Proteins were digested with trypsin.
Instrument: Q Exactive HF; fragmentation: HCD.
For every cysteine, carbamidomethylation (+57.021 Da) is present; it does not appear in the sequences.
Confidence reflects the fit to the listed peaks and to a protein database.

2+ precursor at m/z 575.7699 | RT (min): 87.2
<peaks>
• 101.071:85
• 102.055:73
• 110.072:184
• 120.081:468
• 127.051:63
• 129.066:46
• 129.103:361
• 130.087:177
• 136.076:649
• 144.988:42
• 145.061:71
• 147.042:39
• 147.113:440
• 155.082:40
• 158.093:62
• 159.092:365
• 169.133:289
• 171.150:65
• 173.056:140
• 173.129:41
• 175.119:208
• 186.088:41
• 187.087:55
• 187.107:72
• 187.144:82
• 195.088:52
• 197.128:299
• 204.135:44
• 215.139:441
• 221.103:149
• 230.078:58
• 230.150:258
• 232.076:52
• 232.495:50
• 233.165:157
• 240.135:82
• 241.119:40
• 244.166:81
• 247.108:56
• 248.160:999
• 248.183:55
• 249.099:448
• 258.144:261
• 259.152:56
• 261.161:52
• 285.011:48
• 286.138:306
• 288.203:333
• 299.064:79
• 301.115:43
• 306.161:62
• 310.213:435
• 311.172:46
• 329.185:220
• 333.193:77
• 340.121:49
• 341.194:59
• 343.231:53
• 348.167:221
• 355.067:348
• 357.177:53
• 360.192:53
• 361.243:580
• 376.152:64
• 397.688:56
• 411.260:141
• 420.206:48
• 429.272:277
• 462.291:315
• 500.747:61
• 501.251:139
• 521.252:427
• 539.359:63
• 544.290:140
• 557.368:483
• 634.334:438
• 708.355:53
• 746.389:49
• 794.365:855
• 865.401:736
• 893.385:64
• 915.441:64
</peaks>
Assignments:
- y1, 175.119
- y2, 306.161
- y3, 420.206
- y4, 521.252
- y5, 634.334
- y6, 794.365
- y6(2+), 397.688
- y7, 865.401
- b2, 173.056
- b3, 286.138
- b4, 357.177
- y1-NH3, 158.093
- a2, 145.061
- a3, 258.144
- a4, 329.185
ID: N[Deamidated]GLACLTNMR
Est. probability: 0.98
Not ruled out: none close
Elemental formula: C45H79N15O16S2
Matched intensity: 26%
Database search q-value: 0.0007
Order not shown by the fragments: N1-G2